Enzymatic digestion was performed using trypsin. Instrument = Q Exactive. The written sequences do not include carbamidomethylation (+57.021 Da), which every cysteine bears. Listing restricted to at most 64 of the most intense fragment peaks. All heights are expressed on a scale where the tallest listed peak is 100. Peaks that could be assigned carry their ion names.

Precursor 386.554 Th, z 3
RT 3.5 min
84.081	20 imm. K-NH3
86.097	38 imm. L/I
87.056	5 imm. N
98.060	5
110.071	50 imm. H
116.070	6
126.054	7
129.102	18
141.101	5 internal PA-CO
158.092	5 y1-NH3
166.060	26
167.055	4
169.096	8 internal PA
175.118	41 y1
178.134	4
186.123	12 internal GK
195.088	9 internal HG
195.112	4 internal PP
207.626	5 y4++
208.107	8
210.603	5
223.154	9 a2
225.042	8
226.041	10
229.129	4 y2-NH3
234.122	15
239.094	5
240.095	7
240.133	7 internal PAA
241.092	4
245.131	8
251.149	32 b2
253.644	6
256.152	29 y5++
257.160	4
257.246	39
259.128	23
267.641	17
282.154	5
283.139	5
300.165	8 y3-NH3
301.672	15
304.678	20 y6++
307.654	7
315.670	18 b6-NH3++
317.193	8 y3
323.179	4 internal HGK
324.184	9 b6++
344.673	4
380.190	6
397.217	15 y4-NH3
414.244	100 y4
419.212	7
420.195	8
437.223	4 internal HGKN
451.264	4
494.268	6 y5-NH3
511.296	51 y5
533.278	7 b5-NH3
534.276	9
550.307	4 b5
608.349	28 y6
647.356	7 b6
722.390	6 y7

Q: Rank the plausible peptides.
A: IHGKNPPPAAR, probability 99%

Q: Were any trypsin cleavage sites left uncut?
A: No cut occurred after K4, so the count is 1.

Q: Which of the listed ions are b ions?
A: b2, b5 and b6.

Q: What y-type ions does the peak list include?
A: y1, y3, y4, y5, y6 and y7.

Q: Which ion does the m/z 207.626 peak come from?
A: At m/z 207.626: y4++, corresponding to the last 4 residues (PAAR), charge 2+.